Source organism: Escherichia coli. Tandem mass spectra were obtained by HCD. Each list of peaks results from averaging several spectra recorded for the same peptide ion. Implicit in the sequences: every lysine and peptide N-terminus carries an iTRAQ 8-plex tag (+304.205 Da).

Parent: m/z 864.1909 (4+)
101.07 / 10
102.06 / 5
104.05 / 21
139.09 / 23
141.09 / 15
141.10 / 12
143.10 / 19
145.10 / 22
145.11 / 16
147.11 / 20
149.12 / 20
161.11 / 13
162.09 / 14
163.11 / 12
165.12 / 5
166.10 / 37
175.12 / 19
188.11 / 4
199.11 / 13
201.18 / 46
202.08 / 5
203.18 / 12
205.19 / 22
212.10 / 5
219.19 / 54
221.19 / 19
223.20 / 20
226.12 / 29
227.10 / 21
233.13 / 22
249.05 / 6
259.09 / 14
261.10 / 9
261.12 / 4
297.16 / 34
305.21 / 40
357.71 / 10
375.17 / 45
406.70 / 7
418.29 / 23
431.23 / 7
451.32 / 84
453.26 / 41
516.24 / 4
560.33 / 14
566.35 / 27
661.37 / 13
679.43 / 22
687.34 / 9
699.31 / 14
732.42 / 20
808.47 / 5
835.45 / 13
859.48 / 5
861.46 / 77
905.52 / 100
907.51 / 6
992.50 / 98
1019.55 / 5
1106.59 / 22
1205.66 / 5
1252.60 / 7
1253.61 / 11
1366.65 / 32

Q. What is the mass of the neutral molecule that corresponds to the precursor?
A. Evaluating 4 × (m/z − 1.00728) gives 3452.734 Da.

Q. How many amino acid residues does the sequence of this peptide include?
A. It has 28 residues.

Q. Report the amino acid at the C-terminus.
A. The residue is lysine (K).

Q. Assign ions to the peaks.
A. 905.52 is y5, 992.50 is b7, 451.32 is y1, 861.46 is b6, 375.17 is int. PYN, 453.26 is y5++, 305.21 is cleaved tag, 297.16 is int. PQA, 1366.65 is b10, 226.12 is int. PQ, 566.35 is y2, 1106.59 is y7, 233.13 is int. PY-CO, 679.43 is y3, 227.10 is int. PE, 104.05 is Imm-M, 732.42 is b5, 560.33 is b3, 199.11 is int. PE-CO, 661.37 is b4, 101.07 is Imm-Q, 1252.60 is b9, 102.06 is Imm-E, 808.47 is y4, 212.10 is int. NP, 202.08 is int. SN, 1205.66 is y8, 1019.55 is y6, 261.12 is int. PY

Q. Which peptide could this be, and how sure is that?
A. PSATAEMPYNPQASGGSNLAVSNPELDK, probability 99%

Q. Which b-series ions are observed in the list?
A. b3, b4, b5, b6, b7, b9 and b10.

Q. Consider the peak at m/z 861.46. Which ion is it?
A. Peak m/z 861.46 -> b6: the first 6 residues (PSATAE), charge 1+.

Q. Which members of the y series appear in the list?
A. y1, y2, y3, y4, y5, y6, y7 and y8.